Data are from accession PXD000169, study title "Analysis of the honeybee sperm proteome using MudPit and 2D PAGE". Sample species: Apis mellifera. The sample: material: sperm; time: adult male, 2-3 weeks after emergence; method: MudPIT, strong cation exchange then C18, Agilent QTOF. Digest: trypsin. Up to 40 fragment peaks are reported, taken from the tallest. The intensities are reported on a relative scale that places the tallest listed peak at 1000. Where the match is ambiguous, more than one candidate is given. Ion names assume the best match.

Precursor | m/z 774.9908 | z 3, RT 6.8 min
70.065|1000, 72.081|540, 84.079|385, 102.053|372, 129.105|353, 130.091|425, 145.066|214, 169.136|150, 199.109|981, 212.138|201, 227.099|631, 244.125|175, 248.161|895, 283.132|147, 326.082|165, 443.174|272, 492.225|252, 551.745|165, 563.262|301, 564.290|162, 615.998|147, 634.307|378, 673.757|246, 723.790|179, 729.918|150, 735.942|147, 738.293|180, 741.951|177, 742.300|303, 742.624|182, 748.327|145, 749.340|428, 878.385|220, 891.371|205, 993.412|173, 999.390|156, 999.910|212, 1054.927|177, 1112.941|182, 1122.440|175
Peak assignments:
248.161	y2
492.225	y4
563.262	y5
634.307	y6
749.340	y7
878.385	y8
993.412	y9
1122.440	y10
891.371	y16^2
999.390	y18^2
129.105	y1-H2O
130.091	y1-NH3
1054.927	y19-H2O^2
169.136	a2
199.109	internal-PE-CO
227.099	internal-PE
244.125	internal-DK
443.174	internal-PETD
70.065	imm P
72.081	imm V
84.079	imm K-NH3
102.053	imm E
Call: VPETDKSGEEEEDEDAAEDTK
Match probability: 99%
Calculated mass: 2321.9507 Da
Share of listed intensity explained: 72%
Cleavages seen: 10 of 20
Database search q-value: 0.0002
Source protein: MICOS complex subunit MIC13 (100578476, A0A7M7GET0)
Neutral mass: 2321.951 Da
Peptide ends: one end was not made by the enzyme